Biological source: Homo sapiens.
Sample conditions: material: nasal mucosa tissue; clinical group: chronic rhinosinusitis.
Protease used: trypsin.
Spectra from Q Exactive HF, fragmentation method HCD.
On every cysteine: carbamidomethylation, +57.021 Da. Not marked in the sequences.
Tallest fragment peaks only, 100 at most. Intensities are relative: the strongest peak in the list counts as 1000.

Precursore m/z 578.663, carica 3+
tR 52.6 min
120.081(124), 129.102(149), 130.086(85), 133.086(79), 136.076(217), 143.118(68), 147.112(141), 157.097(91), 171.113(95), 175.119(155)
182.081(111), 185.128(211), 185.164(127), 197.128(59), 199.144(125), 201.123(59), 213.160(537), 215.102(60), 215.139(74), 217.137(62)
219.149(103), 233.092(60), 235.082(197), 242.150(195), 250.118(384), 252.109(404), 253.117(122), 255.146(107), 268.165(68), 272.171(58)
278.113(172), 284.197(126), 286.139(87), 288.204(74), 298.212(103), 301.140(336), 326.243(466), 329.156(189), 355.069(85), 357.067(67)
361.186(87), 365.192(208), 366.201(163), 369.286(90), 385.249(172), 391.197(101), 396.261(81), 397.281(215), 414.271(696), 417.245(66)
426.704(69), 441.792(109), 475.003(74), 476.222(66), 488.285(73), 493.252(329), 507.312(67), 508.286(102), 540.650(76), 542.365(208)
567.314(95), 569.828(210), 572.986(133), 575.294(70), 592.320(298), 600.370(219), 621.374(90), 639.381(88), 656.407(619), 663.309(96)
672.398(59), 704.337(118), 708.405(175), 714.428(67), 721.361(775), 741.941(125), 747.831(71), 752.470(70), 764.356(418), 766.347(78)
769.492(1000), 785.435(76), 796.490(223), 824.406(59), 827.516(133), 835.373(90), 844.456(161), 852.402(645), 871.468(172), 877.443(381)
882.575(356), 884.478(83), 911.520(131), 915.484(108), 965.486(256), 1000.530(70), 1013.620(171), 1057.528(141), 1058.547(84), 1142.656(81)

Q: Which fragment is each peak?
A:
y1-H2O 129.102
y1-NH3 130.086
internal GL-CO 143.118
y1 147.112
internal GL 171.113
b2-NH3 235.082
internal LQ 242.150
b2 252.109
internal PGL 268.165
b6++ 361.186
b3 365.192
y7++ 385.249
y4-H2O 396.261
y4 414.271
b7++ 426.704
y8++ 441.792
b4-NH3 476.222
b4 493.252
y9++ 507.312
y14+++ 540.650
y5 542.365
precursor-NH3+++ 572.986
b5-NH3 575.294
b5 592.320
y6-NH3 639.381
y6 656.407
b6-NH3 704.337
b6 721.361
y13++ 741.941
y7-NH3 752.470
y7 769.492
b14-H2O++ 785.435
a7 824.406
b7-NH3 835.373
b7 852.402
y8 882.575
b8 965.486
y9 1013.620
y10 1142.656

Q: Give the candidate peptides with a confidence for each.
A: NHLQVEMILNKPGLK
P(correct): 0.99